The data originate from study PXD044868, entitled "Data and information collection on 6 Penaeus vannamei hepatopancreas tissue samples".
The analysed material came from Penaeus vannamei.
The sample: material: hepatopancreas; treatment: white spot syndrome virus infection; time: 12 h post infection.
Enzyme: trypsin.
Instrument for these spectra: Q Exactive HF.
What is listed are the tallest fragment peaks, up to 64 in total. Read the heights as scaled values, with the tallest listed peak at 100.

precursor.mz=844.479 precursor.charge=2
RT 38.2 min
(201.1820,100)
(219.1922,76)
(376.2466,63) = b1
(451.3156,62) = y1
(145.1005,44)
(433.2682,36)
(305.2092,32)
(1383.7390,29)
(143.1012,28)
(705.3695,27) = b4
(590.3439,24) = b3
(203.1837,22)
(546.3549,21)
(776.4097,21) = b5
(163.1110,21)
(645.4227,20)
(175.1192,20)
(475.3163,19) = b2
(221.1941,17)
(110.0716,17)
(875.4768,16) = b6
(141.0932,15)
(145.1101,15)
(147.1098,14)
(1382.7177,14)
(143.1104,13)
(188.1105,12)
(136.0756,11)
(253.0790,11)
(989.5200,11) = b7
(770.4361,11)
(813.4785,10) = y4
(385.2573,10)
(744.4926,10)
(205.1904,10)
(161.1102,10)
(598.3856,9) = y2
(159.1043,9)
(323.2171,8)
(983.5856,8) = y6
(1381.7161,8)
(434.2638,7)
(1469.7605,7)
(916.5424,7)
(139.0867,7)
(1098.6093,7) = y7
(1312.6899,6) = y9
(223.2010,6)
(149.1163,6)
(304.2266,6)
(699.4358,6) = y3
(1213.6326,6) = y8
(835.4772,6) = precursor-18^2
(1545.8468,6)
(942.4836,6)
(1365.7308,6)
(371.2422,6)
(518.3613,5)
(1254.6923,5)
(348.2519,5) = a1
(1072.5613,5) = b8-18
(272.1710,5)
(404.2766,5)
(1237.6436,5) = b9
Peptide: [iTRAQ8plex]-AVDDAVNTFK[iTRAQ8plex]
Estimated probability: 0.99
Calculated mass: 1686.9402 Da | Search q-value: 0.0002 | Protein's organism: Penaeus vannamei | Observed mass: 1686.943 Da | Residues whose order the peaks leave open: none
Probably co-isolated: [iTRAQ8plex]-QLVVGDGFDK[iTRAQ8plex] (2+, m/z 843.49): b2 546.35, b3 645.42, b4 744.49, y4 770.44, b6 916.54, y6 942.48